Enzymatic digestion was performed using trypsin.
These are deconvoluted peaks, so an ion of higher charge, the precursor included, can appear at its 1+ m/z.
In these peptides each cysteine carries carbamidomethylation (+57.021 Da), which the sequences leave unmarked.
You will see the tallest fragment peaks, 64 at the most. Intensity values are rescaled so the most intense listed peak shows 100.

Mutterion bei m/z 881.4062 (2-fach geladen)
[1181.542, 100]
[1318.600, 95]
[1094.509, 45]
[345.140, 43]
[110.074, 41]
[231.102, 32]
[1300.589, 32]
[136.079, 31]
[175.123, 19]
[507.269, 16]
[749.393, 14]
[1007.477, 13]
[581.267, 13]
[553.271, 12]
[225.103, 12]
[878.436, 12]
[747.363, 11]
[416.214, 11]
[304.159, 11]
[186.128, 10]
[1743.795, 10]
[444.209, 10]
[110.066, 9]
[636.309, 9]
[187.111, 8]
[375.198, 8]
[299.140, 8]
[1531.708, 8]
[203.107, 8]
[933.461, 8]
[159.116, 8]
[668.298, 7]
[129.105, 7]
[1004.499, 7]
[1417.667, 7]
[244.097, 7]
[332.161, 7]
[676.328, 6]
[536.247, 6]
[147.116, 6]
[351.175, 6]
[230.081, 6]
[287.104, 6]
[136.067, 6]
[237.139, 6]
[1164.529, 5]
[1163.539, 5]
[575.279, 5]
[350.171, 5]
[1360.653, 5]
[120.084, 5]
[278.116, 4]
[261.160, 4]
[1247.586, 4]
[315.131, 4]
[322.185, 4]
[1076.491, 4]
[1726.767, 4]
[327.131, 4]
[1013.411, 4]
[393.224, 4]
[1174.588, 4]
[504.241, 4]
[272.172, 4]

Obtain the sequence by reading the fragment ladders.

The 2+ precursor at m/z 881.4062 corresponds to a neutral mass of 1760.798 Da.

From a start of water plus a proton (19.018), the y ions read from the C-terminal end:
y2 322.185: +303.167 = possibly F + R (order not shown)
y3 393.224: +71.039 = A
y4 507.269: +114.045 = N
y5 636.309: +129.040 = E
y6 749.393: +113.084 = L/I
y7 878.436: +129.043 = E
y8 1007.477: +129.041 = E
y9 1094.509: +87.032 = S
y10 1181.542: +87.033 = S
y11 1318.600: +137.058 = H
y12 1417.667: +99.067 = V
y13 1531.708: +114.041 = N
Difference between MH+ and the last y ion: 230.10 = possibly E + T, or M + V (order not shown)

b series | from N-terminus | start H+ (1.007):
b 345.140: +344.133 = residues not identified by this step
b 444.209: +99.069 = V
b 581.267: +137.058 = H
b 668.298: +87.031 = S
b 1013.411: +345.113 = residues not identified by this step

The steps fix [230.10 Da]NVHSSEELENA[303.167 Da], where a mass stands for residues that they leave open. I and L are not distinguished.

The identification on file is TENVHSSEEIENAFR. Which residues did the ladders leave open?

230.10 Da is TE, whose residues add up to 230.090.
303.167 Da is FR, whose residues add up to 303.170.
Its calculated mass is 1760.797 Da, and the precursor gives 1760.798.

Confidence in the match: very strong, 99%
Assigned peaks: y10 (1181.542), y11 (1318.600), y9 (1094.509), b3 (345.140), y11-H2O (1300.589), y4 (507.269), y6 (749.393), y8 (1007.477), b5 (581.267), a5 (553.271), y7 (878.436), a4 (416.214), b4 (444.209), y5 (636.309), y13 (1531.708), b6 (668.298), y12 (1417.667), internal NVH (351.175), y10-H2O (1163.539), internal ENA (315.131), y2 (322.185), y9-H2O (1076.491), b3-H2O (327.131), b9 (1013.411), y3 (393.224), y8²⁺ (504.241)